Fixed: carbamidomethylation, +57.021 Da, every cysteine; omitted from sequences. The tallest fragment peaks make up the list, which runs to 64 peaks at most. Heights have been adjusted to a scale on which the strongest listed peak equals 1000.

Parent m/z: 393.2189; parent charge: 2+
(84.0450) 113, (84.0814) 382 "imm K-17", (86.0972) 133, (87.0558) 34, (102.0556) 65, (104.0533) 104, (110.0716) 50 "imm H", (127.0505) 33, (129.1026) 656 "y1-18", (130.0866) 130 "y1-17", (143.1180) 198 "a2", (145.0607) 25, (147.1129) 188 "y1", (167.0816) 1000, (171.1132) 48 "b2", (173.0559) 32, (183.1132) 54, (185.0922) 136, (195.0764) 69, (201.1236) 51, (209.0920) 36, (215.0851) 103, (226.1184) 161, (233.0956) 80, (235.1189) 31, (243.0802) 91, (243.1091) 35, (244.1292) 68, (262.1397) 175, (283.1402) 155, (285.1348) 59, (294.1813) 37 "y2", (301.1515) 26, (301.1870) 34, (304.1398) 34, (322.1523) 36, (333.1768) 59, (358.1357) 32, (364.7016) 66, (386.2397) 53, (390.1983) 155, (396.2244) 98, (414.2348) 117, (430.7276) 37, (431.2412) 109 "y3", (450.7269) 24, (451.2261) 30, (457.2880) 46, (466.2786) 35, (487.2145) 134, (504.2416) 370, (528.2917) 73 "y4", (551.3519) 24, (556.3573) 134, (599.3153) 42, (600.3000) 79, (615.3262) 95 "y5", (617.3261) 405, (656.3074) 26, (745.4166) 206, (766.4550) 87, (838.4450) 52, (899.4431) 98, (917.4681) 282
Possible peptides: {"AVSPHFK": "90%"}
PTMs: none
Chemical formula: C37H56N10O9
Share of listed intensity explained: 26%
Bonds covered: 5 of 6
Source protein: Tetratricopeptide repeat protein (FUT82_07440, A0A0B7H114)
Residues: 306-312
Precursor neutral mass: 784.423 Da

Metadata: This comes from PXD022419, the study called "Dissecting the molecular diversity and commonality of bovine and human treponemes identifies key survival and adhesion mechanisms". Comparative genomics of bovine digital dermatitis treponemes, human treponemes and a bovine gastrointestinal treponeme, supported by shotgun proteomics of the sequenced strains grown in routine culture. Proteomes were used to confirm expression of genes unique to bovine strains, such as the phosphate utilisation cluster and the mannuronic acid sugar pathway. Sample conditions: organism: Treponema phagedenis; material: cell pellet. enzyme=trypsin. Acquired on Q Exactive.